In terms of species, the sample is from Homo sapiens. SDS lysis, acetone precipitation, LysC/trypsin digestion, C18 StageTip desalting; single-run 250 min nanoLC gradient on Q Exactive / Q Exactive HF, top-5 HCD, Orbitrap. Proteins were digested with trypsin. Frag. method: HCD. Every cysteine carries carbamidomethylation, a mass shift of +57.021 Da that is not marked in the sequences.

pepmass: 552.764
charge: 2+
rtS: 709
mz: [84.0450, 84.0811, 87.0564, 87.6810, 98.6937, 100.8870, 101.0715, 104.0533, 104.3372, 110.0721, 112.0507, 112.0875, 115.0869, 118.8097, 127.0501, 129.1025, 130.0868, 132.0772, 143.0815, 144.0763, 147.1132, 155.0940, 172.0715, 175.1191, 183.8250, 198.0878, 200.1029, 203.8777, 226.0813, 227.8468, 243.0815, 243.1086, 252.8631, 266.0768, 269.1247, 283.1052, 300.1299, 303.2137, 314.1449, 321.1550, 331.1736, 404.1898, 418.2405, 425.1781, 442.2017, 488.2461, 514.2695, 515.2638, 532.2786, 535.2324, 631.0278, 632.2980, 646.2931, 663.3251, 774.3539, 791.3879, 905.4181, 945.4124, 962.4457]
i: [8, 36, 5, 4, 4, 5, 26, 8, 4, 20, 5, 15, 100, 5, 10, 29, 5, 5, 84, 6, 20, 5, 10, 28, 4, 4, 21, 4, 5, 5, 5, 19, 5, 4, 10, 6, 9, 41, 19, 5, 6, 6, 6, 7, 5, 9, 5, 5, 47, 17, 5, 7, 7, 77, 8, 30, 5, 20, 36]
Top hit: AAGNQMNDRK
Probability correct: 99%
Mods: none
Chemical formula: C42H73N17O16S
Monoisotopic mass: 1103.5142 Da
Source protein: Transport and Golgi organization protein 1 homolog (MIA3, Q5JRA6)
Protein positions: 562-571
Organism: Homo sapiens
Neutral mass: 1103.513 Da
Peak annotations:
- a2, 115.09
- b2, 143.08
- y5, 663.33
- y4, 532.28
- y2, 303.21
- imm(K-NH3), 84.08
- y8, 962.45
- y6, 791.39
- y1-H2O, 129.10
- imm(Q), 101.07
- b3, 200.10
- y8-NH3, 945.41
- y1, 147.11
- int. NQ, 243.11
- b4, 314.14
- imm(R-NH3), 112.09
- int. GN, 172.07
- int. GNQ, 300.13
- y6-NH3, 774.35
- imm(M), 104.05
- imm(Q-NH3), 84.05
- y5-NH3, 646.29
- b5-NH3, 425.18
- y3, 418.24
- int. GN-CO, 144.08
- b5, 442.20
- y7, 905.42
- y4-NH3, 515.26
- y4-H2O, 514.27
- imm(N), 87.06
- y1-NH3, 130.09